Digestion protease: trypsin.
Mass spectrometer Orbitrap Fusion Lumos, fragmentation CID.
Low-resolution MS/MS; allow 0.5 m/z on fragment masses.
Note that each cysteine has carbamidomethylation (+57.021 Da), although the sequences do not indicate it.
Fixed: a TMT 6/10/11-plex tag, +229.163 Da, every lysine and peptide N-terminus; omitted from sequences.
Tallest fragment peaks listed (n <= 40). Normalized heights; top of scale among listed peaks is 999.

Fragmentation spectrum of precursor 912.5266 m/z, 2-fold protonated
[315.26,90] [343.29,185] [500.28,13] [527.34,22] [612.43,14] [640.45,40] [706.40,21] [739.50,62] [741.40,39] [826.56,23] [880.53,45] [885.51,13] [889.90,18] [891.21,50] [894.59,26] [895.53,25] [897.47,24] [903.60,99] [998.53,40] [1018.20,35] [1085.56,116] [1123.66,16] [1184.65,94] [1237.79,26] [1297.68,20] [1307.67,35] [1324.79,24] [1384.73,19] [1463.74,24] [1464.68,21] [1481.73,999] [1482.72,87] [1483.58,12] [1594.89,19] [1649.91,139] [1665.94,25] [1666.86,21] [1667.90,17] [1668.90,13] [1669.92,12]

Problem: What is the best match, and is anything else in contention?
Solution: IPSIVSSPLNSPLDR
Certainty: secure

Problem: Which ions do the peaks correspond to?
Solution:
y14 1481.73
b1 343.29
b14 1649.91
y10 1085.56
parent-18^2 903.60
y11 1184.65
a1 315.26
y14 isotope 1482.72
b5 739.50
y9 998.53
b4 640.45
y14^2 741.40
b11-17 1307.67
y8-17 894.59
b10 1237.79
b11 1324.79
y14-18 1463.74
b6 826.56
b3 527.34
y14-18 isotope 1464.68
y12 1297.68
y13 1384.73
b9 1123.66
a4 612.43
y4 500.28

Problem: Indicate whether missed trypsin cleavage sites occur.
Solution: None present.